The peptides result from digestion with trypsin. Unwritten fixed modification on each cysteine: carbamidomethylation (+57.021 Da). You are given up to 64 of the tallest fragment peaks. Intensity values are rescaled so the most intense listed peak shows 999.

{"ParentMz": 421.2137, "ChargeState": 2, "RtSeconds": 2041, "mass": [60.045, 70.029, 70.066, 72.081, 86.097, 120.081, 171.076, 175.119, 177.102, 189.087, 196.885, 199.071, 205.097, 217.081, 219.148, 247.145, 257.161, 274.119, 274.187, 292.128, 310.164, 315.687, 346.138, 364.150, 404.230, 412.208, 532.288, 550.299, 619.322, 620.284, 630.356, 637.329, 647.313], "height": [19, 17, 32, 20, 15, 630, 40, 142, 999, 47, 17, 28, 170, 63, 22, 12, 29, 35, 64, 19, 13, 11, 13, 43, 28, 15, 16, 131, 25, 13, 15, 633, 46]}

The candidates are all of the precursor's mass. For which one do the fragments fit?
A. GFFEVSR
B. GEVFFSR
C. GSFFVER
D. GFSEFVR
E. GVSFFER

GFSEFVR, listed as D. Matched b and y ions: 3 for A, 1 for B, 3 for C, 6 for D and 1 for E.

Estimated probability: 99%
Ion assignments: y1 = 175.12, y2 = 274.19, y4 = 550.30, y5 = 637.33, b2 = 205.10, b3 = 292.13, y2-NH3 = 257.16, y3-NH3 = 404.23, y4-H2O = 532.29, y5-H2O = 619.32, y5-H2O(2+) = 310.16, b3-H2O = 274.12, a2 = 177.10, p-H2O(2+) = 412.21, int. SE-CO = 189.09, int. SE-H2O = 199.07, int. SE = 217.08, int. FV-CO = 219.15, int. FV = 247.15, int. FSE-H2O = 346.14, int. FSE = 364.15, S immonium = 60.05, V immonium = 72.08, F immonium = 120.08